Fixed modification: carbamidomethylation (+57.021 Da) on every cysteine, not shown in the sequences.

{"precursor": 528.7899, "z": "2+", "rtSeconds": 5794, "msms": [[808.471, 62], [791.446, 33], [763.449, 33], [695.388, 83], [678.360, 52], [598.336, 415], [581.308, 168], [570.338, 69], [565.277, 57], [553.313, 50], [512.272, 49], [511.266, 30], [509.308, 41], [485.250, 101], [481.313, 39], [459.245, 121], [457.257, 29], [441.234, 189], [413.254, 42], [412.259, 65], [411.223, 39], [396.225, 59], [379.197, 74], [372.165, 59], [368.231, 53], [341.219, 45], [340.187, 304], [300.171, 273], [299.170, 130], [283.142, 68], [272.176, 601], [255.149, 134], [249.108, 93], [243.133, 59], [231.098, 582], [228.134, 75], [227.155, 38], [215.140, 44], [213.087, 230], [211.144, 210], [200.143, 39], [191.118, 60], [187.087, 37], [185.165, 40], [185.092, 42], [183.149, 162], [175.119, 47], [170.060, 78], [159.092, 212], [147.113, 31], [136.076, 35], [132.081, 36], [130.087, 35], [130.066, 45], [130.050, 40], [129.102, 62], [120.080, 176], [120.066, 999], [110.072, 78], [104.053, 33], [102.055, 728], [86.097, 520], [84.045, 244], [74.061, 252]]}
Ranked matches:
1. WILNAPLET (confident, 99%)
Modified residues: none
Chemical formula: C50H77N11O14
Monoisotopic mass: 1055.5651 Da
Error: +0.1 ppm
Matched intensity: 79%
Bonds covered: 6 of 8
From protein: VOC family protein (EHO51_07545, A0A3G8M3Q7)
Location: 129-137
Residues whose order the peaks leave open: W1-I2, N4-A5
Explained peaks: 120.066 -> y1 | 102.055 -> y1-H2O | 272.176 -> a2 | 231.098 -> y2-H2O | 86.097 -> Imm-L/I | 598.336 -> b5 | 340.187 -> PLE internal | 300.171 -> b2 | 74.061 -> Imm-T | 84.045 -> Imm-E-H2O | 159.092 -> Imm-W | 211.144 -> PL internal | 441.234 -> y4-H2O | 581.308 -> b5-NH3 | 183.149 -> PL-CO internal | 299.170 -> LNA internal | 459.245 -> y4 | 249.108 -> y2 | 695.388 -> b6 | 228.134 -> LN internal | 570.338 -> a5 | 283.142 -> NAP internal | 412.259 -> ILNA internal | 808.471 -> b7 | 396.225 -> LNAP internal | 243.133 -> LE internal | 678.360 -> b6-NH3 | 512.272 -> y5-H2O | 341.219 -> ILN internal | 215.140 -> LE-CO internal | 413.254 -> b3 | 411.223 -> APLE internal | 791.446 -> b7-NH3

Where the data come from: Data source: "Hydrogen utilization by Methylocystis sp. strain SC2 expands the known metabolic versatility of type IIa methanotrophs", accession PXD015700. Derived from Methylocystis hydrogenophila. Sample details: strain: SC2; material: cells. Proteins were cut into peptides with trypsin. Instrument of acquisition: Q Exactive.